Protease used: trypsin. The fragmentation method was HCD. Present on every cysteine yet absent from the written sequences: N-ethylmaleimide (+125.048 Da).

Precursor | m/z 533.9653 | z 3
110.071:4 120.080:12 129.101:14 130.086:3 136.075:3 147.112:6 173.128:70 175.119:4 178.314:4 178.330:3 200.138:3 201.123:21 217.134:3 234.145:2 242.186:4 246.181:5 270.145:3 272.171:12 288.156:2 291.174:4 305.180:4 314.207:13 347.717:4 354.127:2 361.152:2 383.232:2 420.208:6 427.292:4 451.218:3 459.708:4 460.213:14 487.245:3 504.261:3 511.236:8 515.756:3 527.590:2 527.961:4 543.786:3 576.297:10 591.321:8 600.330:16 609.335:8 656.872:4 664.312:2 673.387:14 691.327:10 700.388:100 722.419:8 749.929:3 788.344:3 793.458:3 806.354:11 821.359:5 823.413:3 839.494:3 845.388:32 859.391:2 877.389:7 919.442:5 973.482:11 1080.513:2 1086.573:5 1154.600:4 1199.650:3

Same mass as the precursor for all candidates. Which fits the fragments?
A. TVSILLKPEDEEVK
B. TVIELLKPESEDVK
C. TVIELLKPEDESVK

TVSILLKPEDEEVK, candidate A.

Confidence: 99%
Peak identities: 129.101: y1-H2O, 130.086: y1-NH3, 147.112: y1, 173.128: a2, 201.123: b2, 242.186: int(LK), 246.181: y2, 270.145: b3-H2O, 288.156: b3, 314.207: int(SIL), 383.232: b4-H2O, 427.292: int(SILL), 487.245: y8++, 504.261: y4, 527.961: p-H2O+++, 543.786: y9++, 591.321: y10-H2O++, 600.330: y10++, 656.872: y11++, 700.388: y12++, 749.929: y13++, 845.388: y7, 973.482: y8, 1086.573: y9, 1199.650: y10